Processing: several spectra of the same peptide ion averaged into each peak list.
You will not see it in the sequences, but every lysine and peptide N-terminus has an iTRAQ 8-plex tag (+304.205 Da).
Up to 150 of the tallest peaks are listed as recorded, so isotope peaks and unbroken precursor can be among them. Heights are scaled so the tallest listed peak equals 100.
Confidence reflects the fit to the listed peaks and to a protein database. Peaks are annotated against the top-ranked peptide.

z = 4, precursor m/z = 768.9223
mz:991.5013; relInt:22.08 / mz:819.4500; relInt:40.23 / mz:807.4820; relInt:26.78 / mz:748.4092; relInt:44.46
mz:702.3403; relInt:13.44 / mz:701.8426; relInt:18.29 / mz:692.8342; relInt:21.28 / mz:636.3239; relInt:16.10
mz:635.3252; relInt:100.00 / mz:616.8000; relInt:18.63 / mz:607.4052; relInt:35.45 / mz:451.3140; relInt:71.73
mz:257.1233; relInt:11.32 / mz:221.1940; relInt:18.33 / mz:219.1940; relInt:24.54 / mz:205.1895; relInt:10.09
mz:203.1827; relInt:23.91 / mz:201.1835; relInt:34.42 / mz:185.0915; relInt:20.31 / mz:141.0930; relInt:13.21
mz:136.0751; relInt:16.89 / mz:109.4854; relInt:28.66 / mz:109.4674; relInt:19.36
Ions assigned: 257.1233 = int. AQG, 451.3140 = y1, 607.4052 = y3, 635.3252 = b3, 636.3239 = b3 isotope, 748.4092 = b4, 807.4820 = y5, 819.4500 = b5, 991.5013 = b7
Top hit: TNDLAGDGTTTSVVLAQGFIAEGVK
Conf.: probable
Modified residues: only the fixed ones | Formula: C120[13C]14H222N34[15N]2O45 | Calculated mass: 3071.6600 Da | Share of listed intensity explained: 57% | Cleavages seen: 7 of 24

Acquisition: Sample origin: Arabidopsis thaliana. Fragmentation | HCD.